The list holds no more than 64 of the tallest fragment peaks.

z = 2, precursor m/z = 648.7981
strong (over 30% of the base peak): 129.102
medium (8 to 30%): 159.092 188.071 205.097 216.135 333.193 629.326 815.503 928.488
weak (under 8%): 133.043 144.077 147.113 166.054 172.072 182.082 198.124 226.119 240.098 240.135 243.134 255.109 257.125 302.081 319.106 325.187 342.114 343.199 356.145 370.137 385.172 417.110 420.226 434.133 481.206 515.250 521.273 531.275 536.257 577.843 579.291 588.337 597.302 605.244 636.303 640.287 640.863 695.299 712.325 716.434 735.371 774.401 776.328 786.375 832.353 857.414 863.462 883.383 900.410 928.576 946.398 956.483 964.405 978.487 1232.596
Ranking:
1. NGM[Oxidation]DKVDTSKW (confident, 99%)
Mods: oxidation on M3 | Calculated mass: 1295.5816 Da | Precursor mass error: +0.0 ppm | Explained intensity: 30% | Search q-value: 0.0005 | Protein match: Transcription initiation factor IIF subunit alpha (gtf-2f1, Q17558) | Species: Caenorhabditis elegans | Neutral mass: 1295.582 Da | Order not shown by the fragments: N1-G2
Identified fragments: 205.097 [y1+], 333.193 [y2+], 420.226 [y3+], 521.273 [y4+], 636.303 [y5+], 735.371 [y6+], 863.462 [y7+], 978.487 [y8+], 172.072 [b2+], 319.106 [b3+], 434.133 [b4+], 776.328 [b7+], 964.405 [b9+], 255.109 [b3-CH4SO+], 302.081 [b3-NH3+], 370.137 [b4-CH4SO+], 417.110 [b4-NH3+], 597.302 [b6-CH4SO+], 712.325 [b7-CH4SO+], 900.410 [b9-CH4SO+], 946.398 [b9-H2O+], 144.077 [a2+], 640.287 [precursor-NH3++], 343.199 [int(DKV)], 159.092 [immonium W]

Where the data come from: The origin of the sample is Caenorhabditis elegans. The peptides result from digestion with chymotrypsin.